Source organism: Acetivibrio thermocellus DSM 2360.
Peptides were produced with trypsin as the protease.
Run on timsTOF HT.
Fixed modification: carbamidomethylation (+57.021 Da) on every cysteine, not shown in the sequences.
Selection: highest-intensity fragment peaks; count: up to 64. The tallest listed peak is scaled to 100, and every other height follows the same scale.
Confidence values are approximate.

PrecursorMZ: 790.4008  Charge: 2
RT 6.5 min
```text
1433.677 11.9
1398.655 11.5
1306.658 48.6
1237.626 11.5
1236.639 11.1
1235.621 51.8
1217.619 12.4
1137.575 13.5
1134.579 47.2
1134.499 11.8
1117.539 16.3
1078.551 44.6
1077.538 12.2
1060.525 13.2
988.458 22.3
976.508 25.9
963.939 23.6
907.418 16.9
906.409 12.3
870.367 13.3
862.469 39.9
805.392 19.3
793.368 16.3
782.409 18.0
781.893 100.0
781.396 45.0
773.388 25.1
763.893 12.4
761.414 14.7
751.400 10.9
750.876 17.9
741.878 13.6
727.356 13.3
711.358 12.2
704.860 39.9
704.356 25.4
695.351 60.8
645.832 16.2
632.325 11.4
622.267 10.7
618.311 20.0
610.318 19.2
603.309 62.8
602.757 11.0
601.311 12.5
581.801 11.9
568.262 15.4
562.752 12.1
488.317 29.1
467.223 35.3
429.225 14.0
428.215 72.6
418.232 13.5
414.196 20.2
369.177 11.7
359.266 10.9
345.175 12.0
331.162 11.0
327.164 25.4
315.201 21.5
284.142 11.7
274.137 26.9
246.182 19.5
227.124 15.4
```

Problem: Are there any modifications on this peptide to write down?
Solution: No reportable modification.

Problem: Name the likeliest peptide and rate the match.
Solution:
1. TATATGTNTSWELVK	99%

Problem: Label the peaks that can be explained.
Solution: 781.893: parent-NH3^2, 428.215: b5-H2O, 695.351: y13-H2O^2, 1235.621: y11, 1306.658: y12, 1134.579: y10, 781.396: parent-H2O^2, 704.860: y13^2 iso1, 862.469: y7, 488.317: y4, 274.137: b3, 976.508: y8, 327.164: b4-H2O, 704.356: y13^2, 618.311: y11^2, 246.182: y2, 1117.539: y10-NH3, 761.414: y6, 1060.525: y9-NH3, 1217.619: y11-H2O, 906.409: b10, 1077.538: y9, 345.175: b4, 1433.677: b14, 331.162: int(TATG), 359.266: y3

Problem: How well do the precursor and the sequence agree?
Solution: Calculated m/z: 790.4018; error: -1.2 ppm.

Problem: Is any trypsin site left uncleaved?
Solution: Missed cleavages: none.

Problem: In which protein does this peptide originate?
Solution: Carbohydrate-binding CenC domain protein (Cthe_2805, A3DJ75), residues 143 to 157.